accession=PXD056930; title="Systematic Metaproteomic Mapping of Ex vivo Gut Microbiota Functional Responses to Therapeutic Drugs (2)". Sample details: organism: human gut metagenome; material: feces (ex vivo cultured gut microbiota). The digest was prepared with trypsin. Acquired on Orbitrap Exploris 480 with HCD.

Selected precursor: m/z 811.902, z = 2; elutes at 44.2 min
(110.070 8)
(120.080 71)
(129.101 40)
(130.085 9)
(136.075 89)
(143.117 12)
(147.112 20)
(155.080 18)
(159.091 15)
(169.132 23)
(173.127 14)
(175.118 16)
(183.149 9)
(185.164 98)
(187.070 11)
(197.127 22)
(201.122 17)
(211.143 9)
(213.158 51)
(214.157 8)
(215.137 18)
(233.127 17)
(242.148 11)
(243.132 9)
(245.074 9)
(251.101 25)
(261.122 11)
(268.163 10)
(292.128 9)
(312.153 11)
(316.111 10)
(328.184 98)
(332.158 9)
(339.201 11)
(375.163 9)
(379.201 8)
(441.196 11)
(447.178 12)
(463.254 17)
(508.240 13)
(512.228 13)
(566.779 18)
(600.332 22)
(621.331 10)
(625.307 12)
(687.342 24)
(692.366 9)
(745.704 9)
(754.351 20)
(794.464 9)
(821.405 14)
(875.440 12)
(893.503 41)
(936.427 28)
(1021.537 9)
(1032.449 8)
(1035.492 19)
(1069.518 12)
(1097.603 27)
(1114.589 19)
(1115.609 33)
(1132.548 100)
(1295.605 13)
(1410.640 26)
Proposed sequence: LVDYPVDEALEMTK
ID confidence: very high, 99%
Bond coverage: 11 of 13 | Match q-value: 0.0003 | Neutral mass: 1621.789 Da | Order not shown by the fragments: L1-V2, M12-T13
Ion assignments:
y1-H2O	129.101
y1-NH3	130.085
imm. Y	136.075
y1	147.112
internal PV-CO	169.132
a2	185.164
internal PV	197.127
b2	213.158
internal LE-CO	215.137
internal YP-CO	233.127
internal LE	243.132
internal DE	245.074
internal YP	261.122
internal PVD	312.153
internal DEA	316.111
b3	328.184
y3	379.201
internal PVDE	441.196
y4	508.240
internal PVDEA	512.228
y10(2+)	566.779
y5	621.331
y6	692.366
y7	821.405
y8	936.427
y9	1035.492
y10	1132.548
y11	1295.605
y12	1410.640